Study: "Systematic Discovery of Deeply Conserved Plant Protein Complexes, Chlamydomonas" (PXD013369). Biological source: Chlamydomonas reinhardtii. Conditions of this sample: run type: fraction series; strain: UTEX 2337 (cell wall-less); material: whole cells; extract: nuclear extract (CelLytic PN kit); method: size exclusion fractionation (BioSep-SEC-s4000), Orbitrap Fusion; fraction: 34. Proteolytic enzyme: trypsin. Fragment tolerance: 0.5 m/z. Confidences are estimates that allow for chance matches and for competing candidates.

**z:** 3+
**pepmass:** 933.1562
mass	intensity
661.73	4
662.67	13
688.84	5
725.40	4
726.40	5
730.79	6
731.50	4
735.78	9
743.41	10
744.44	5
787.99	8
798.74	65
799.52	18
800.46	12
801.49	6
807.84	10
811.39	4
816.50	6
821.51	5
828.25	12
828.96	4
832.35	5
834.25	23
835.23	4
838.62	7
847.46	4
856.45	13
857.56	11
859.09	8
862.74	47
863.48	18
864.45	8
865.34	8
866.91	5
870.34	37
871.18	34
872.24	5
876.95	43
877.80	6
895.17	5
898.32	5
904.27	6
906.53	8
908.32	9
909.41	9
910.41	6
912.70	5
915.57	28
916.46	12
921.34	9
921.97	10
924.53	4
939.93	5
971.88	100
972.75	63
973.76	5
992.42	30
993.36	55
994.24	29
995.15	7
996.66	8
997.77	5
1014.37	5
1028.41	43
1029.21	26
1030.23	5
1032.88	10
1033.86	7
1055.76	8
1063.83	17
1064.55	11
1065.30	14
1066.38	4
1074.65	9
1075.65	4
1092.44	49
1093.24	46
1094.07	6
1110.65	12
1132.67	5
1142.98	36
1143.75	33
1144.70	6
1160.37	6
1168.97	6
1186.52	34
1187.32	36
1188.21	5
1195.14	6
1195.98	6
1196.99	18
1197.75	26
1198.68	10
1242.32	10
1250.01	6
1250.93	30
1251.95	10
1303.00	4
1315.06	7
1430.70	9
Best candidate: AVQQSTGAIAM(ox)GPVMQGLLKPVNDLSR (confidence 85%)
Molecular formula: C119H205N35O38S2
Monoisotopic mass: 2796.4626 Da
Error: -5.7 ppm
Backbone bonds with an ion: 9 of 26
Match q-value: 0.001
From protein: Phosphate acetyltransferase (CHLRE_17g699000v5, A0A2K3CNT9)
Observed mass: 2796.447 Da
Marked peaks: b8-H2O 725.40; y13(2+) 735.78; b8 743.41; b8 iso1 744.44; y15(2+) 834.25; b9 856.45; y16(2+) 862.74; y18(2+) 971.88; y19(2+) 1028.41; y20(2+) 1063.83; b11 1074.65; b11 iso1 1075.65; y21(2+) 1092.44; y22(2+) 1142.98; y23(2+) 1186.52